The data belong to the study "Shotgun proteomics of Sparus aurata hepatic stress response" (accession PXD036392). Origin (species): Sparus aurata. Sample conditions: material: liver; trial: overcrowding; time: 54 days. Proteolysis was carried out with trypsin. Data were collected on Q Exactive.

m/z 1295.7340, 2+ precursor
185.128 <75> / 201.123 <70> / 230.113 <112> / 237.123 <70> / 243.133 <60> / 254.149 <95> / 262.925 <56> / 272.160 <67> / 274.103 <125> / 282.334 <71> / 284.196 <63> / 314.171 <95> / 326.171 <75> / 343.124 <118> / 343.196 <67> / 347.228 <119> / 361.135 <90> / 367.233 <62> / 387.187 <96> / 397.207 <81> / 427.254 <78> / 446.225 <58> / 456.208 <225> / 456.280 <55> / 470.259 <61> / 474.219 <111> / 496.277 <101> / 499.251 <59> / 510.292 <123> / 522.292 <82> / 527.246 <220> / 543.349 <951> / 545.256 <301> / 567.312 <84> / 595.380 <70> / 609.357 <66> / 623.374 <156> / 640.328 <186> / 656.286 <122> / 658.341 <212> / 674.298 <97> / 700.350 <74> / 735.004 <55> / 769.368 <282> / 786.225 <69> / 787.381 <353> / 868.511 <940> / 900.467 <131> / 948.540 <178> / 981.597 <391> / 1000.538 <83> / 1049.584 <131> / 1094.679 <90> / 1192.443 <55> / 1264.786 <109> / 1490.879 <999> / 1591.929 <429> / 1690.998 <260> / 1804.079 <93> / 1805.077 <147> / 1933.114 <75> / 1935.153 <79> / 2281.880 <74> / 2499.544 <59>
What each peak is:
ion	m/z
y3+ +SLK	347.228
y5+ +PV	543.349
y8+ +PLD	868.511
y9+ +L	981.597
y10+ +I	1094.679
y12+ +GI	1264.786
y14+ +PE	1490.879
y15+ +T	1591.929
y16+ +V	1690.998
y17+ +I	1804.079
b3+ +SDA	274.103
b4+ +S	361.135
b5+ +I	474.219
b6+ +A	545.256
b7+ +I	658.341
b8+ +E	787.381
b9+ +I	900.467
b4-H2O+	343.124
b5-H2O+	456.208
b6-H2O+	527.246
b7-H2O+	640.328
b8-H2O+	769.368
a5+	446.225
IA internal	185.128
SI internal	201.123
IE internal	243.133
ASI-H2O internal	254.149
ASI internal	272.160
GII internal	284.196
AIE internal	314.171
PLD internal	326.171
ASIA internal	343.196
DASI internal	387.187
PEGI internal	397.207
IAIE internal	427.254
PEGII internal	510.292
PLDPV internal	522.292
PEGIIL internal	623.374
y17+ iso1	1805.077
Call: SDASIAIEIVTPEGIILPLDPVSLK
Est. probability: 99%
Calculated mass: 2589.4517 Da; Matched intensity: 80%; Observed mass: 2589.453 Da; Order not fixed by the main ion series: S1-A3, P12-E13, G14-I15, P18-D20, P21-V22, S23-K25